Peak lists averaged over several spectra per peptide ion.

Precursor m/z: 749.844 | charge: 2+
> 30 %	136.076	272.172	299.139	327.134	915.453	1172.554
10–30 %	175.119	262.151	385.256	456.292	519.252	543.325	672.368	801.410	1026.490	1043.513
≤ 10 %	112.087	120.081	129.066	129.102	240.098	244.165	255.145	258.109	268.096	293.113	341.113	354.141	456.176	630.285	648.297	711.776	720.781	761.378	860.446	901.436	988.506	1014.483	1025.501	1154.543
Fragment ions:
  112.087 imm(R-NH3)
  136.076 imm(Y)
  175.119 y(1)
  240.098 internal-EQ-H2O
  255.145 y(2)-NH3
  258.109 internal-EQ
  272.172 y(2)
  293.113 internal-YE
  299.139 a(2)
  327.134 b(2)
  385.256 y(3)
  456.176 b(3)
  456.292 y(4)
  543.325 y(5)
  672.368 y(6)
  801.410 y(7)
  915.453 y(8)
  1025.501 y(9)-H2O
  1026.490 y(9)-NH3
  1043.513 y(9)
  1154.543 y(10)-H2O
  1172.554 y(10)
Suggested sequence: YYEQND(me)ESALPR (0.98)
Backbone bonds with an ion: 10 of 11
From protein: Dihydroxy-acid dehydratase (ilvD, P05791)
Protein's organism: Escherichia coli
Residues whose order the peaks leave open: none

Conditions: The sample derives from Escherichia coli. Fragmentation mode: HCD.